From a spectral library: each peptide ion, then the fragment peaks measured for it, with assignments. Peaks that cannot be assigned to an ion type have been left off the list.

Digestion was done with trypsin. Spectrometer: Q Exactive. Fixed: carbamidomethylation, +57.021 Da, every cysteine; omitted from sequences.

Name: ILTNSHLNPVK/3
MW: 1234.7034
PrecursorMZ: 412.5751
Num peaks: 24
86.097 100 Imm-L/I
110.072 7 Imm-H
129.102 15 y1-H2O
130.086 12 y1-NH3
147.113 18 y1
169.134 5 int PV-CO
187.144 4 int LT-CO
197.129 3 int PV
199.181 18 a2
215.140 2 int LT
216.098 3 int TN
227.176 4 b2
311.172 2 int NPV
343.235 9 y3
365.195 2 int HLN
440.191 2 int TNSH
452.226 6 int NSHL
457.277 7 y4
570.361 8 y5
707.421 10 y6
794.453 15 y7
908.494 11 y8
1009.551 13 y9
1122.630 4 y10
Confidence: almost certain

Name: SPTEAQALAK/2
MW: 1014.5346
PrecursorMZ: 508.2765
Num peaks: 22
74.061 8 Imm-T
84.045 9 Imm-E-H2O
84.082 29 Imm-K-NH3
86.097 32 Imm-L/I
102.055 6 Imm-E
129.103 100 y1-H2O
130.087 10 y1-NH3
147.113 20 y1
157.097 30 a2
185.092 18 b2
218.150 13 y2
268.130 3 b3-H2O
271.140 4 int AQA
286.140 5 b3
331.234 7 y3
400.184 5 int EAQA
402.270 8 y4
530.331 7 y5
601.368 28 y6
730.410 25 y7
831.458 38 y8
928.510 17 y9
Confidence: almost certain

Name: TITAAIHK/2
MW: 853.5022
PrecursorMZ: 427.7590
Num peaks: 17
74.061 9 a1
84.081 20 Imm-K-NH3
86.097 29 Imm-L/I
110.072 15 Imm-H
129.102 23 y1-H2O
130.086 10 y1-NH3
147.113 16 y1
187.144 100 a2
215.139 10 b2
244.129 6 int TAA
266.161 12 y2-H2O
284.172 21 y2
397.257 4 y3
468.294 5 y4
539.329 5 y5
622.367 2 y6-H2O
640.377 39 y6
Confidence: almost certain

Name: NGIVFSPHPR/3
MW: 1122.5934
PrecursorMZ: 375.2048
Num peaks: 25
86.097 39 Imm-L/I
87.056 10 a1
110.072 4 Imm-H
120.081 100 Imm-F
143.118 5 int GI-CO
144.077 4 a2
155.045 5 b2-NH3
171.113 3 int GI
172.072 12 b2
175.119 5 y1
205.119 7 y3^2
219.149 14 int VF-CO
235.119 5 int PH
247.144 7 int VF
257.162 3 a3
272.172 19 y2
285.156 4 b3
409.231 7 y3
420.227 4 y7^2
506.284 62 y4
575.303 7 y5-H2O
593.316 48 y5
722.376 6 y6-H2O
740.385 42 y6
839.456 5 y7
Confidence: almost certain

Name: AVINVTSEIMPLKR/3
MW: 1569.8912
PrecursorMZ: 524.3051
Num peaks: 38
143.118 42 a2
161.092 1 int TS-CO
171.077 2 int TS-H2O
171.113 16 b2
173.128 2 int VT-CO
175.119 11 y1
183.113 3 int VT-H2O
186.124 19 int NV-CO
189.087 2 int TS
200.139 1 y3-NH3^2
201.123 2 int VT
214.119 8 int NV
217.083 3 int SE
228.134 24 int IN
243.135 2 int EI
257.180 7 y4^2
297.156 2 int NVT-H2O
300.120 4 int TSE-H2O
303.214 2 y2
315.167 4 int NVT
318.130 6 int TSE
327.204 5 int VIN
330.167 3 int SEI
339.239 2 int PLK
416.299 1 y3
428.249 2 int INVT
431.214 3 int TSEI
434.756 1 y7-H2O^2
496.324 6 y4-NH3
513.351 59 y4
644.392 43 y5
757.476 44 y6
886.516 27 y7
973.550 76 y8
1056.588 2 y9-H2O
1074.598 100 y9
1173.667 18 y10
1287.706 2 y11
Confidence: almost certain